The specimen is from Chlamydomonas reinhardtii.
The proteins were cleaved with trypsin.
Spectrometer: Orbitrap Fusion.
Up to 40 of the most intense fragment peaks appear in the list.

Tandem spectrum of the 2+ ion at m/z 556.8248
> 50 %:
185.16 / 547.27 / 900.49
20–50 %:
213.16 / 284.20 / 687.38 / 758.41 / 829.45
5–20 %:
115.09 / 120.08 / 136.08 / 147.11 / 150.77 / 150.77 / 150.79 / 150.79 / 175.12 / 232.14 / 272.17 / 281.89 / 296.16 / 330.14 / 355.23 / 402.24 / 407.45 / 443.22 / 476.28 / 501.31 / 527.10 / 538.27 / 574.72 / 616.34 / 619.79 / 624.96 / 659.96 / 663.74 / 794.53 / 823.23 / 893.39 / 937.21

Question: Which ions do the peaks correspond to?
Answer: 175.12 = y1, 185.16 = a2, 213.16 = b2, 284.20 = b3, 355.23 = b4, 402.24 = y3, 501.31 = y4, 616.34 = y5, 687.38 = y6, 758.41 = y7, 829.45 = y8, 900.49 = y9

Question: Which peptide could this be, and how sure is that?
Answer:
1. VLAAAADVVQR - 0.99

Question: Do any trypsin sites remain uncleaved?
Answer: No missed cleavages.

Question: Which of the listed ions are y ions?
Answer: y1, y3, y4, y5, y6, y7, y8 and y9.

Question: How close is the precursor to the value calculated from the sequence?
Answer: A theoretical m/z of 556.8248 puts the error at +0.1 ppm.